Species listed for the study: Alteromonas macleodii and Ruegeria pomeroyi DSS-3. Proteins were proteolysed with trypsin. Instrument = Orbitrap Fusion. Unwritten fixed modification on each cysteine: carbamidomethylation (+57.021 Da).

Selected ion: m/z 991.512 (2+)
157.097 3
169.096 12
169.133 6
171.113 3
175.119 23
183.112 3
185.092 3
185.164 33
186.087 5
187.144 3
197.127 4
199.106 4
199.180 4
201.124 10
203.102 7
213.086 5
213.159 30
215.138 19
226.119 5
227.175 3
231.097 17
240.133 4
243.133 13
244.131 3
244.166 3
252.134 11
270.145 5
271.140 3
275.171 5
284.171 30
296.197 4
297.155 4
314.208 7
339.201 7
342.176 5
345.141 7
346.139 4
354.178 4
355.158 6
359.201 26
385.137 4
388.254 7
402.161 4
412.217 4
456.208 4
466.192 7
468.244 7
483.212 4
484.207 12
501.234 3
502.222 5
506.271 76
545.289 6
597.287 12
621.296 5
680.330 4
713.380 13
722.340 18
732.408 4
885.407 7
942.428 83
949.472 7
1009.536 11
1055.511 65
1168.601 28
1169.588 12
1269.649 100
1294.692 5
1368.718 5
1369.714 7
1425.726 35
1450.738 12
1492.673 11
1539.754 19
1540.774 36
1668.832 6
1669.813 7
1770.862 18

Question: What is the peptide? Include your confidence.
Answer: IVTENGVTIIGYTDFPSR, 99%

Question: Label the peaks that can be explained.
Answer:
175.119 → y1
359.201 → y3
506.271 → y4
621.296 → y5
722.340 → y6
885.407 → y7
942.428 → y8
1055.511 → y9
1168.601 → y10
1269.649 → y11
1368.718 → y12
1425.726 → y13
1539.754 → y14
1668.832 → y15
213.159 → b2
314.208 → b3
713.380 → b7
342.176 → y3-NH3
296.197 → b3-H2O
597.287 → b6-NH3
185.164 → a2
157.097 → int(GV)
171.113 → int(IG)
183.112 → int(VT-H2O)
185.092 → int(PS)
187.144 → int(TI-CO)
197.127 → int(TI-H2O)
199.180 → int(II-CO)
201.124 → int(VT)
203.102 → int(TE-CO)
213.086 → int(TE-H2O)
215.138 → int(TI)
227.175 → int(II)
231.097 → int(TE)
271.140 → int(NGV)
345.141 → int(TEN)
402.161 → int(TENG)
1369.714 → y12 13C